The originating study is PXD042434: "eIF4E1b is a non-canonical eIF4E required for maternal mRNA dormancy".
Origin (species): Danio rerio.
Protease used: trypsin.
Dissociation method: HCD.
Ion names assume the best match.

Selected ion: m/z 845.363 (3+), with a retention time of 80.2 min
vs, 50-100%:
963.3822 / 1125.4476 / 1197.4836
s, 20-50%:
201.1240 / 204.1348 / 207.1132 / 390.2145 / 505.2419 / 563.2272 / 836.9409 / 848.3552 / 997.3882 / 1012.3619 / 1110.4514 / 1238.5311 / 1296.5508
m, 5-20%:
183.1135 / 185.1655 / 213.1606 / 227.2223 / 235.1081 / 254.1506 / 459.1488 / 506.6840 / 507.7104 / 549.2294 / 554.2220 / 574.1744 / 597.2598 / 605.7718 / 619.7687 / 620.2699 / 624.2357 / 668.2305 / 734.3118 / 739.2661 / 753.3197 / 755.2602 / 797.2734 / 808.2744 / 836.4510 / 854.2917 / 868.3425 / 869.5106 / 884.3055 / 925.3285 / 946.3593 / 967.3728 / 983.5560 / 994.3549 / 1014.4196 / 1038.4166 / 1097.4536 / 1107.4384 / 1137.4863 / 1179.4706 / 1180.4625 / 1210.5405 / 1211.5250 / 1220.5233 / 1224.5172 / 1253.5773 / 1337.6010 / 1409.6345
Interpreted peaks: 183.1135: b2-H2O | 185.1655: int. LV-CO | 201.1240: b2 | 204.1348: y2 | 207.1132: int. SF-CO | 213.1606: int. LV | 235.1081: int. SF | 254.1506: b3-H2O | 390.2145: y3 | 459.1488: int. DNND | 505.2419: y4 | 554.2220: b11-H2O++ | 563.2272: b11++ | 619.7687: b12++ | 620.2699: y5 | 734.3118: y6 | 753.3197: b8 | 848.3552: y7 | 868.3425: b9 | 946.3593: y8-NH3 | 963.3822: y8 | 997.3882: b10 | 1097.4536: a11 | 1107.4384: b11-H2O | 1110.4514: y9 | 1125.4476: b11 | 1179.4706: y10-H2O | 1180.4625: y10-NH3 | 1197.4836: y10 | 1210.5405: a12 | 1220.5233: b12-H2O | 1238.5311: b12 | 1296.5508: y11 | 1337.6010: b13 | 1409.6345: y12
Top candidate: LSADDGGHDEQLVSFDNNDDWGK (prob. 0.99)
Mods: none; Bond coverage: 15 of 22; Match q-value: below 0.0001; Taxon: Danio rerio; Measured neutral mass: 2533.067 Da; Order not fixed by the main ion series: L1-S2, A3-H8, G22-K23